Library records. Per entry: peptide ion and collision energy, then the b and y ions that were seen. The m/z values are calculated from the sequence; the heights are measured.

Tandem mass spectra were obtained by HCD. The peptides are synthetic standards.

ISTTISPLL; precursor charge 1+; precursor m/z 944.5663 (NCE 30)
201.123 18 b2
245.186 20 y2
302.171 15 b3
342.239 100 y3
403.219 32 b4
429.271 74 y4
516.303 7 b5
542.355 1 y5
603.335 10 b6
700.388 6 b7

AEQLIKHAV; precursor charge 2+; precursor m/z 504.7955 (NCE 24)
118.086 3 y1
189.123 23 y2
201.087 35 b2
326.182 22 y3
329.146 43 b3
404.756 74 y7++
410.737 34 b7++
442.230 28 b4
446.256 100 b8++
454.277 33 y4
469.277 22 y8++
555.314 15 b5
567.361 39 y5
680.445 38 y6
683.409 1 b6
808.504 24 y7
820.468 7 b7
891.505 2 b8

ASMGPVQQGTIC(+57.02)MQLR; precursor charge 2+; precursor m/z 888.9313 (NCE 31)
159.076 3 b2
175.119 13 y1
288.203 12 y2
347.138 10 b4
416.262 11 y3
543.260 10 b6
547.302 14 y4
617.805 6 y10++
671.318 7 b7
707.333 54 y5
715.866 32 y12++
744.377 24 y13++
799.377 7 b8
809.897 13 y14++
820.417 21 y6
853.413 2 y15++
856.398 2 b9
921.464 16 y7
978.486 100 y8
1106.545 71 y9
1234.603 59 y10
1333.672 7 y11
1430.724 13 y12
1487.746 8 y13

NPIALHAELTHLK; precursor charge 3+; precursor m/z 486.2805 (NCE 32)
147.113 33 y1
199.132 3 y3++
212.103 8 b2
249.655 2 y4++
260.197 29 y2
306.197 3 y5++
325.187 10 b3
396.224 4 b4
397.256 15 y3
406.237 13 y7++
423.727 1 b8++
474.767 100 y8++
498.303 27 y4
531.309 52 y9++
566.827 86 y10++
611.388 29 y5
623.369 52 y11++
646.367 1 b6
671.896 17 y12++
740.430 37 y6
811.467 60 y7
948.526 14 y8
959.531 1 b9
1061.610 6 y9
1132.647 4 y10